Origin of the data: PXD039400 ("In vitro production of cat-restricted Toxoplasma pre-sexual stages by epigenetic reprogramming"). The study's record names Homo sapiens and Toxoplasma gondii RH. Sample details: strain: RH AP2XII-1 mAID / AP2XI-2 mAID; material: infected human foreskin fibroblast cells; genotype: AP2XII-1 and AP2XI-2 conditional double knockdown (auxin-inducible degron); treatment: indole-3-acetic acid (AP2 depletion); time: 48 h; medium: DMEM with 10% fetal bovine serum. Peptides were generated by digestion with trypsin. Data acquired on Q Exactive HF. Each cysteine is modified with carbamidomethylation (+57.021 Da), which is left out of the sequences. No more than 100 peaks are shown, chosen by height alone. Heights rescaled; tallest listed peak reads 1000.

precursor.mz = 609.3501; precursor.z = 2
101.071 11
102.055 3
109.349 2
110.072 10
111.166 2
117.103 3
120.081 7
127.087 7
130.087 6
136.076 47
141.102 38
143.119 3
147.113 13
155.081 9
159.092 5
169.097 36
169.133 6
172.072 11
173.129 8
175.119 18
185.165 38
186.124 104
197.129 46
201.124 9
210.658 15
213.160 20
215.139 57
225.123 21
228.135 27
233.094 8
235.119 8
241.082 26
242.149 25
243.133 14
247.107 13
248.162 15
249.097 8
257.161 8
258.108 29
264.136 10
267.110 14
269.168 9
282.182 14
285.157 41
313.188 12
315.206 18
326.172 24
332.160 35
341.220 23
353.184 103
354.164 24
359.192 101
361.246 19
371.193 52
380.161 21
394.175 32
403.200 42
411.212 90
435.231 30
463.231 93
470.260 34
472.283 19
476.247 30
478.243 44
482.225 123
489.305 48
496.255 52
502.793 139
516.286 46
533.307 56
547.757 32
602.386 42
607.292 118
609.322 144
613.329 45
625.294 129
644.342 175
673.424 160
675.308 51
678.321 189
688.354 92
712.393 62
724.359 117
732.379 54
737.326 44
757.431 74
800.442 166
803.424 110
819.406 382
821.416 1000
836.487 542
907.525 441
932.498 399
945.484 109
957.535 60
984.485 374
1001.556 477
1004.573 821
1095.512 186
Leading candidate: NVPAYALQITK
Probability correct: 99%
Error: +3.3 ppm | Share of listed intensity explained: 32% | Bond coverage: 9 of 10 | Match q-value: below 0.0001 | Protein: SAG-related sequence SRS47A (TGRH88_038800, A0A7J6JXN3) | Residues: 80-90 | Species: Toxoplasma gondii | Measured neutral mass: 1216.686 Da | Stretches of unproven order: N1-V2
Annotated peaks: 101.07 = Imm-Q; 130.09 = y1-17; 136.08 = Imm-Y; 147.11 = y1; 186.12 = a2; 248.16 = y2; 313.19 = internal ALQ; 332.16 = internal PAY; 361.25 = y3; 403.20 = internal PAYA; 472.28 = y4-17; 476.25 = internal YALQ; 489.31 = y4; 502.79 = y9^2; 516.29 = internal PAYAL; 602.39 = y5; 644.34 = internal PAYALQ; 673.42 = y6; 836.49 = y7; 907.53 = y8; 1004.57 = y9